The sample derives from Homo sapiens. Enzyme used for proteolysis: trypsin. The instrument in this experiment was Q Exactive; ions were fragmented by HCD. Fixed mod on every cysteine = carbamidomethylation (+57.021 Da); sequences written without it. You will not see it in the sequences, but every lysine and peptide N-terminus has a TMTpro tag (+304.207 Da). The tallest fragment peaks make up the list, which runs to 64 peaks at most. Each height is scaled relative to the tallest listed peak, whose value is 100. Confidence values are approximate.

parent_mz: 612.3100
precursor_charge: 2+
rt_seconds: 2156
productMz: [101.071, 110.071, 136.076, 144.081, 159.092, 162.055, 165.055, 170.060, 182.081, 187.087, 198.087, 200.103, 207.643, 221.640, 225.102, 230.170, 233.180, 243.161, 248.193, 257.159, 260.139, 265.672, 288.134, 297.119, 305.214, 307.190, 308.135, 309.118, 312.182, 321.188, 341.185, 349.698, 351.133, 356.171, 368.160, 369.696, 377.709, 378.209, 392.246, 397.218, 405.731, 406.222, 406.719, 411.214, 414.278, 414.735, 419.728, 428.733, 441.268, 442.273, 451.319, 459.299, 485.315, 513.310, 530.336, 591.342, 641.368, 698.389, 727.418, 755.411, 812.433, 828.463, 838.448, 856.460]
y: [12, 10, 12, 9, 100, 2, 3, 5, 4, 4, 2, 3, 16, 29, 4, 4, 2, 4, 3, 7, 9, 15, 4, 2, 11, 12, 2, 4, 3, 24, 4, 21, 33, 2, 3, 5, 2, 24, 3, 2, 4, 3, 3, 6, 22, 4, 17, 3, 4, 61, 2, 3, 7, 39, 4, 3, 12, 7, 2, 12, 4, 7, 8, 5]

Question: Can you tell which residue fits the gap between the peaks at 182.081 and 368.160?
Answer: Difference 186.079, in line with tryptophan (W) (residue mass 186.079).

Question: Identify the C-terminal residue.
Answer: Tyrosine [Y].

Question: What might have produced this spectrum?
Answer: HAQGGTWY, high, 99%

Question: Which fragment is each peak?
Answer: 101.071 (imm(Q)) | 110.071 (imm(H)) | 136.076 (imm(Y)) | 159.092 (imm(W)) | 182.081 (y1) | 200.103 (internal AQ) | 260.139 (internal TW-CO) | 288.134 (internal TW) | 305.214 (tag ion) | 341.185 (b4-NH3^2) | 349.698 (b4^2) | 368.160 (y2) | 369.696 (b5-NH3^2) | 378.209 (b5^2) | 414.278 (a1) | 419.728 (b6-H2O^2) | 428.733 (b6^2) | 442.273 (b1) | 485.315 (a2) | 513.310 (b2) | 641.368 (b3) | 698.389 (b4) | 727.418 (a5) | 755.411 (b5) | 828.463 (a6) | 838.448 (b6-H2O) | 856.460 (b6)